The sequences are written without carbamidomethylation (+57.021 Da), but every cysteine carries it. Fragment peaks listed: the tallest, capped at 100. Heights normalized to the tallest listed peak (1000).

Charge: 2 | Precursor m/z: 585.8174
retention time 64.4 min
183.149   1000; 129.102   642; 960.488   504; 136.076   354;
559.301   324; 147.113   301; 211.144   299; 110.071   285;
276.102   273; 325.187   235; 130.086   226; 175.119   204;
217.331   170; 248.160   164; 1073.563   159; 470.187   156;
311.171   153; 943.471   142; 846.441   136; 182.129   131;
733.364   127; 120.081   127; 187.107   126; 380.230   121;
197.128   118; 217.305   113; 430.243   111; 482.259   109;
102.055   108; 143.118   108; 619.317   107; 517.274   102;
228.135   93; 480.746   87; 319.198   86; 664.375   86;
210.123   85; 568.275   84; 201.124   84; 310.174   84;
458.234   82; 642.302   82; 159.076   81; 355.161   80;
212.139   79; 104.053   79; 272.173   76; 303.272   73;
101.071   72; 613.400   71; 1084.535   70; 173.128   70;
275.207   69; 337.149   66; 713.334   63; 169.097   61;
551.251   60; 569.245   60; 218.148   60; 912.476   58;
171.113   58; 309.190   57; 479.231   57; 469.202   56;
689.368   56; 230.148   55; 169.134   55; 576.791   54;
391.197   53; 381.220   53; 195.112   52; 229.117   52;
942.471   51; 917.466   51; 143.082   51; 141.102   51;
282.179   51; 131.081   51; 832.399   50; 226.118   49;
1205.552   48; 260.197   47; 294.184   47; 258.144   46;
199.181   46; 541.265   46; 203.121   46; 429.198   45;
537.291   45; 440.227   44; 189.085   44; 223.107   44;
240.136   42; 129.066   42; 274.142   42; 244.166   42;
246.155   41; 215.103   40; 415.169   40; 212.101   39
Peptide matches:
1) PINLNHYATK | near certain, 99%
Mods: none | Chemical formula: C53H83N15O15 | Intensity explained: 47% | Cleavages seen: 9 of 9 | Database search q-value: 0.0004 | Measured neutral mass: 1169.620 Da | Order not fixed by the main ion series: none
Fragment ions: 110.07 imm H, 129.10 y1-H2O, 130.09 y1-NH3, 136.08 imm Y, 147.11 y1, 183.15 a2, 211.14 b2, 228.14 int. IN, 230.15 y2-H2O, 248.16 y2, 319.20 y3, 325.19 b3, 415.17 int. NHY, 480.75 y8++, 482.26 y4, 537.29 y9++, 619.32 y5, 689.37 b6, 733.36 y6, 846.44 y7, 942.47 y8-H2O, 943.47 y8-NH3, 960.49 y8, 1073.56 y9

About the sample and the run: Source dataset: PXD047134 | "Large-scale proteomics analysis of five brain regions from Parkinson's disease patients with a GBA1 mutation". Taxon: Homo sapiens. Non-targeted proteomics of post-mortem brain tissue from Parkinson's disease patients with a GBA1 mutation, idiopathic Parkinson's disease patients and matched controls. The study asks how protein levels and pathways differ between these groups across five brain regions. Tissue lysed in 5% SDS, S-Trap digestion with trypsin, nanoUPLC C18 (T3 HSS) 150 min gradient, Q Exactive HFX, data-dependent acquisition Top20. The sample: material: brain tissue; clinical group: control. Protein cleavage by trypsin. Spectra were acquired by HCD fragmentation.